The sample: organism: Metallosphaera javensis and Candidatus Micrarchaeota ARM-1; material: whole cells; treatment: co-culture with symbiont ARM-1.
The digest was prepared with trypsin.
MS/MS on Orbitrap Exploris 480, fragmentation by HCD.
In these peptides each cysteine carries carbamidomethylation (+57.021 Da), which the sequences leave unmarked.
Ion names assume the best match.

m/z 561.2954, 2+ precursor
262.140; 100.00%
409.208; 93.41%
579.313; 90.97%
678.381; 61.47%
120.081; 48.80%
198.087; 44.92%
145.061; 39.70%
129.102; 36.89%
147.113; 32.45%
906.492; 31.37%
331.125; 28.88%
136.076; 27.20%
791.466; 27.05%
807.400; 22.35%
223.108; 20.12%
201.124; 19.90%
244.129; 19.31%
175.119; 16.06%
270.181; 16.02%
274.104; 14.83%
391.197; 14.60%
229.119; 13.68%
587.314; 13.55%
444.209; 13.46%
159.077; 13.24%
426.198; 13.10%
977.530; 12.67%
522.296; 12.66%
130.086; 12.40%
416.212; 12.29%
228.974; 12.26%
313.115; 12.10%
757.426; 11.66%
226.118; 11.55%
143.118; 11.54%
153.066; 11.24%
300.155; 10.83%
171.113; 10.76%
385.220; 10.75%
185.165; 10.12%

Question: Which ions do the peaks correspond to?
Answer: 147.113 -> y1 +K; 262.140 -> y2 +D; 409.208 -> y3 +F; 522.296 -> y4 +I; 579.313 -> y5 +G; 678.381 -> y6 +V; 791.466 -> y7 +L; 906.492 -> y8 +D; 977.530 -> y9 +A; 145.061 -> b2 +GS; 331.125 -> b4 +AD; 444.209 -> b5 +L; 129.102 -> y1-H2O; 130.086 -> y1-NH3; 244.129 -> y2-H2O; 391.197 -> y3-H2O; 198.087 -> b3-H2O; 313.115 -> b4-H2O; 426.198 -> b5-H2O; 416.212 -> a5; 143.118 -> internal GI-CO; 159.077 -> internal SA; 171.113 -> internal GI; 201.124 -> internal DL-CO; 229.119 -> internal DL; 270.181 -> internal LVG; 274.104 -> internal SAD; 300.155 -> internal ADL; 120.081 -> imm F

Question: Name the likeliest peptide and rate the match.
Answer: GSADLVGIFDK
Match confidence: 99%
Also possible: none